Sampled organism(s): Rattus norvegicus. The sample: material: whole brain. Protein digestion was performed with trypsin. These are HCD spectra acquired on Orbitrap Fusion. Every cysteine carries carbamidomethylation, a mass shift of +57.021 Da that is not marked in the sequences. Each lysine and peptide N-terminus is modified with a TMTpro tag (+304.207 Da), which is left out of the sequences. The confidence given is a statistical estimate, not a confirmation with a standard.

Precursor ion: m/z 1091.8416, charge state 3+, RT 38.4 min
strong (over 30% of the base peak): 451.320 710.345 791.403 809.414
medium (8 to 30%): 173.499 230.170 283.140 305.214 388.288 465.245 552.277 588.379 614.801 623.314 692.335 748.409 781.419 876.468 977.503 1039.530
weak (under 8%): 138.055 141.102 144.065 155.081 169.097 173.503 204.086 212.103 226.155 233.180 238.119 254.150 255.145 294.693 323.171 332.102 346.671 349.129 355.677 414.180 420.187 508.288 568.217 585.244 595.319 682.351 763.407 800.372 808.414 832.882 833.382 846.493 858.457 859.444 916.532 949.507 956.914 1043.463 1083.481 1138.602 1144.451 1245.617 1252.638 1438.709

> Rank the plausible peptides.
CSASVPANPGVCGNCGENVYQCHK
Posterior probability: 99%

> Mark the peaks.
y1 at 451.320, y2 at 588.379, y2++ at 294.693, y3 at 748.409, y4 at 876.468, y5 at 1039.530, y6 at 1138.602, y7 at 1252.638, y9 at 1438.709, y15++ at 1043.463, b1 at 465.245, b2 at 552.277, b3 at 623.314, b4 at 710.345, b5 at 809.414, b7 at 977.503, b10 at 1245.617, y4-H2O at 858.457, y4-NH3 at 859.444, y13-NH3++ at 956.914, y16-NH3++ at 1083.481, b4-H2O at 692.335, b5-H2O at 791.403, a3 at 595.319, a4 at 682.351, a5 at 781.419, a7 at 949.507, internal PA-CO at 141.102, internal PG at 155.081, internal PA at 169.097, internal NP at 212.103, internal PGV at 254.150, internal PAN at 283.140, internal CGN at 332.102, internal PGVC at 414.180, internal PGVCGN at 585.244, cleaved tag at 305.214

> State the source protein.
E3 ubiquitin-protein ligase UBR4 (Ubr4, Q2TL32), residues 3674 to 3697.

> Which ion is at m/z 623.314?
m/z 623.314 represents b3, namely the first 3 residues (CSA), charge 1+.

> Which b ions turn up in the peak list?
b1, b2, b3, b4, b5, b7 and b10.